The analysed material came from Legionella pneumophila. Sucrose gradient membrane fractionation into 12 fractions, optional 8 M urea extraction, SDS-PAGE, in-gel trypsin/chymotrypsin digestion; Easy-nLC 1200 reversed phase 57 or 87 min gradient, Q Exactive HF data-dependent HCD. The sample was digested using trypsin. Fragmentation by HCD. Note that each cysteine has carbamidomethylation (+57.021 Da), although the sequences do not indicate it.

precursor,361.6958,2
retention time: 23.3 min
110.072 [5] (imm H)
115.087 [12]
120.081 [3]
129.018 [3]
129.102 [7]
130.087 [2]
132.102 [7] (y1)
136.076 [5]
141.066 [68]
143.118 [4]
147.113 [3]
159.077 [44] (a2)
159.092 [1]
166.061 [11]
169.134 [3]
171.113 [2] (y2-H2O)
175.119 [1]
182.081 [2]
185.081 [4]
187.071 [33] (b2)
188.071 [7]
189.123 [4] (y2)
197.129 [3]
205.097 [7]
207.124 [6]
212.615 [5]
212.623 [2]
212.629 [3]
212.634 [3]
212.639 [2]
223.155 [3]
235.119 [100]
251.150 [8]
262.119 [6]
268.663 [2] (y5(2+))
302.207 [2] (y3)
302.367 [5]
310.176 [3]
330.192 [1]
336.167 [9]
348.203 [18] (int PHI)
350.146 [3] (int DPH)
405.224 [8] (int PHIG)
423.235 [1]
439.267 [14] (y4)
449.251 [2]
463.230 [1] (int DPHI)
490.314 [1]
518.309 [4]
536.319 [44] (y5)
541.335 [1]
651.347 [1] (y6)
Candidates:
#1 ADPHIGL (0.99)
Modifications: none
Formula: C32H51N9O10
Theoretical neutral mass: 721.3759 Da
Share of listed intensity explained: 38%
Bond coverage: 6 of 6
Protein match: NADH-quinone oxidoreductase subunit D (nuoD, Q5ZRU1)
Location: 36-42
Species: Legionella pneumophila
Measured neutral mass: 721.377 Da
Peptide ends: one end was not made by the enzyme
Order taken from the database: none